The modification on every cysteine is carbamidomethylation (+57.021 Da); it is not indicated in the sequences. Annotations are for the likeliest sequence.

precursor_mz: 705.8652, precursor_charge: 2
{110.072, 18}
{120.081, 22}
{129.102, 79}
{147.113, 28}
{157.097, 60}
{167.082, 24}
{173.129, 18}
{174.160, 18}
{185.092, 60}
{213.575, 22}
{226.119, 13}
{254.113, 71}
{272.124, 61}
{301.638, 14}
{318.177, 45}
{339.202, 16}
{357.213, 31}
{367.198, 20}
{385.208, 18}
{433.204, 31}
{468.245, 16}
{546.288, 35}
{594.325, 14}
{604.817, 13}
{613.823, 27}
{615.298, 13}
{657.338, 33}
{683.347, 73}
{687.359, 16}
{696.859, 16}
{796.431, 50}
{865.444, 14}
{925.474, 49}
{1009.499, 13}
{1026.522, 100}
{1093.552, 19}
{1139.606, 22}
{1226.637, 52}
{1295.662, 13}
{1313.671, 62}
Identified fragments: 147.11 y1 | 318.18 y3 | 433.20 y4 | 546.29 y5 | 683.35 y6 | 796.43 y7 | 925.47 y8 | 1026.52 y9 | 1139.61 y10 | 1226.64 y11 | 613.82 y11++ | 1313.67 y12 | 657.34 y12++ | 185.09 b2 | 272.12 b3 | 385.21 b4 | 615.30 b6 | 865.44 b8 | 1093.55 b10 | 129.10 y1-H2O | 1009.50 y9-NH3 | 604.82 y11-H2O++ | 1295.66 y12-H2O | 167.08 b2-H2O | 254.11 b3-H2O | 367.20 b4-H2O | 468.25 b5-H2O | 157.10 a2 | 357.21 a4 | 696.86 prec-H2O++ | 110.07 imm. H
Best candidate: PSSLTELHLDGNK
Reliability: very high
Modified residues: none
Calculated mass: 1409.7151 Da
Error: +0.6 ppm
Explained intensity: 88%
Cleavages seen: 11 of 12
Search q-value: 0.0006
Measured neutral mass: 1409.716 Da
Termini: one end was not made by the enzyme

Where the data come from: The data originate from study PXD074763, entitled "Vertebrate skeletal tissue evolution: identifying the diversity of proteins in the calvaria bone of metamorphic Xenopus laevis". Derived from Xenopus laevis. Sample details: material: calvaria bone (frontoparietal); time: stage NF60 (metamorphic tadpole). Proteolysis: trypsin. The instrument was Q Exactive HF-X, and the fragmentation method was HCD.